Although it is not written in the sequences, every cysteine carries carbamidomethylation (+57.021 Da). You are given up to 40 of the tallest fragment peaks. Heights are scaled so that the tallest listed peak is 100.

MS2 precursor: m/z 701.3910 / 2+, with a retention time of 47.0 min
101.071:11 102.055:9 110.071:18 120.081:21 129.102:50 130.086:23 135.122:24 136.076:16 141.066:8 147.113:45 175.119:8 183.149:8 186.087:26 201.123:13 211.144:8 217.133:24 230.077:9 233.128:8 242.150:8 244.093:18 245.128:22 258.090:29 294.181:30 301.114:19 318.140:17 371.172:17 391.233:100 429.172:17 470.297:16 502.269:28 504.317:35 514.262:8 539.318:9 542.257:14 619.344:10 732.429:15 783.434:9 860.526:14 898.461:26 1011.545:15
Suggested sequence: ANDQLKIDIPFK
Estimated confidence: 0.99
Chemical formula: C64H104N16O19
Precursor mass error: +0.8 ppm
Explained intensity: 75%
Bonds covered: 10 of 11
Protein match: Titin (Ttn, A2ASS6)
Precursor neutral mass: 1400.767 Da
Fragment assignments:
imm Q	101.071
imm F	120.081
y1-H2O+	129.102
y1-NH3+	130.086
y1+	147.113
int(IP-CO)	183.149
b2+	186.087
int(IP)	211.144
int(PF-CO)	217.133
int(ND)	230.077
int(QL)	242.150
int(DQ)	244.093
int(PF)	245.128
y2+	294.181
b3+	301.114
y3+	391.233
b4+	429.172
int(LKID)	470.297
y4+	504.317
a5+	514.262
b5+	542.257
y5+	619.344
y6+	732.429
b7+	783.434
y7+	860.526
b8+	898.461
b9+	1011.545

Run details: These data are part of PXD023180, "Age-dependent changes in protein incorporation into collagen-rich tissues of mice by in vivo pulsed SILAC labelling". The sample derives from Mus musculus. The sample: treatment: pulsed SILAC heavy lysine diet. Enzyme used for proteolysis: trypsin. The fragments were produced by HCD.